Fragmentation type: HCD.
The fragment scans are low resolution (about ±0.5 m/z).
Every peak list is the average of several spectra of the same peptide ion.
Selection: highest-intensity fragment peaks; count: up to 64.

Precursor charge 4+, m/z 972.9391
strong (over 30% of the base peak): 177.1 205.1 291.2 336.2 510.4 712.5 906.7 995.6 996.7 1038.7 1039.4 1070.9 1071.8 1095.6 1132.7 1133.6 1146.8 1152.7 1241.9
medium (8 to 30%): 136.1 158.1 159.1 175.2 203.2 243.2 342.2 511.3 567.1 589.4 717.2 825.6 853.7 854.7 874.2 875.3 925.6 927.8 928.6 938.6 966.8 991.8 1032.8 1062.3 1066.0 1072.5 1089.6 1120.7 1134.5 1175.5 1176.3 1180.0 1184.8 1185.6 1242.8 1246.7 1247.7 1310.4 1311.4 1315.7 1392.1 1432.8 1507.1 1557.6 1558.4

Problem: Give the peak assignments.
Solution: 995.6 = y9 | 1071.8 = y27 3+ | 510.4 = y4 | 336.2 = b3 | 1038.7 = y26 3+ | 1070.9 = y18 2+ | 177.1 = a2 | 205.1 = b2 | 1095.6 = y28 3+ | 1132.7 = y10 | 996.7 = y9 M+1 | 1241.9 = y21 2+ | 712.5 = y6 | 853.7 = y14 2+ | 1310.4 = y22 2+ | 1557.6 = y26 2+ | 1246.7 = y11 | 1185.6 = y31 3+ | 825.6 = y7 | 159.1 = immonium W | 567.1 = y10 2+ | 1432.8 = y12 | 1247.7 = y11 M+1 | 1392.1 = y23 2+ | 874.2 = y22 3+ | 938.6 = y8 | 589.4 = b6-NH3 | 717.2 = y12 2+ | 991.8 = y16 2+ | 158.1 = y1-NH3 | 966.8 = y24 3+ | 175.2 = y1 | 136.1 = immonium Y | 511.3 = y4 M+1 | 1507.1 = y25 2+

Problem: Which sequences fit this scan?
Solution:
* GFMVGNAVTDDYHDQVGTFESWWNHGLISDATYR [0.99]

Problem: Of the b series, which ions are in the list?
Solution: b2 and b3.